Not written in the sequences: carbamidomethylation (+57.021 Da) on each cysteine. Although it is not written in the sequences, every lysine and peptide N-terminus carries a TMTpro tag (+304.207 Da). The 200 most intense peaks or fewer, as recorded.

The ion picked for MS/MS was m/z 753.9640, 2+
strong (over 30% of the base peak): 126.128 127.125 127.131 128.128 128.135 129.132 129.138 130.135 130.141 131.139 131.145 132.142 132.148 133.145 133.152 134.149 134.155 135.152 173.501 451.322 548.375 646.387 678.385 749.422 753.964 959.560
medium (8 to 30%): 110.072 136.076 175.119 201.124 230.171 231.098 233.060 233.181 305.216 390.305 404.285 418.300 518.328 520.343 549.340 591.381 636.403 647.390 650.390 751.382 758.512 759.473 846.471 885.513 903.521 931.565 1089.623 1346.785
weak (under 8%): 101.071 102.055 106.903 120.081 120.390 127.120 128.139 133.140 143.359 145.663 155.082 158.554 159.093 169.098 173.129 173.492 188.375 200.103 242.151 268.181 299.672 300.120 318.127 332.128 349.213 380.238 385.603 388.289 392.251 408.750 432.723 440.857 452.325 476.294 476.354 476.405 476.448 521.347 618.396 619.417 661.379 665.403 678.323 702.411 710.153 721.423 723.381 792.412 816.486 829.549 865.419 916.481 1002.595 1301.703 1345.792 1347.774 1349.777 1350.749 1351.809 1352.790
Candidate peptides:
  IMEAPIPK | 99%
Elemental formula: C57[13C]14H121N11[15N]4O17S
Monoisotopic mass: 1505.9137 Da
Error: -0.1 ppm
Intensity explained: 68%
Cleavages seen: 7 of 7
Protein match: High mobility group nucleosome-binding domain-containing protein 5 (Hmgn5, Q9JL35)
Precursor neutral mass: 1505.913 Da
Annotation: 451.322 (y1), 548.375 (y2), 758.512 (y4), 829.549 (y5), 418.300 (b1), 549.340 (b2), 678.385 (b3), 749.422 (b4), 846.471 (b5), 959.560 (b6), 390.305 (a1), 650.390 (a3), 721.423 (a4), 931.565 (a6), 753.964 (precursor^2+), 332.128 (internal MEA), 102.055 (Imm-E), 305.216 (whole tag), 126.128 (reporter ion), 127.120 (reporter ion), 127.125 (reporter ion), 127.131 (reporter ion), 128.128 (reporter ion), 128.135 (reporter ion), 128.139 (reporter ion), 129.132 (reporter ion), 129.138 (reporter ion), 130.135 (reporter ion), 130.141 (reporter ion), 131.139 (reporter ion), 131.145 (reporter ion), 132.142 (reporter ion), 132.148 (reporter ion), 133.140 (reporter ion), 133.145 (reporter ion), 133.152 (reporter ion), 134.149 (reporter ion), 134.155 (reporter ion), 135.152 (reporter ion), 452.325 (y1 isotope)

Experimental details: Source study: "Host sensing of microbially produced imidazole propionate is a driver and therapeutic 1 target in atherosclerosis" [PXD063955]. The sample under study is from Mus musculus. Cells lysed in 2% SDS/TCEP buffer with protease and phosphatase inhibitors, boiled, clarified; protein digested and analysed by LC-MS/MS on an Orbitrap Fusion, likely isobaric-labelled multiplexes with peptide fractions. Peptides were produced with trypsin as the protease. Note that the data were acquired on Orbitrap Fusion with HCD fragmentation.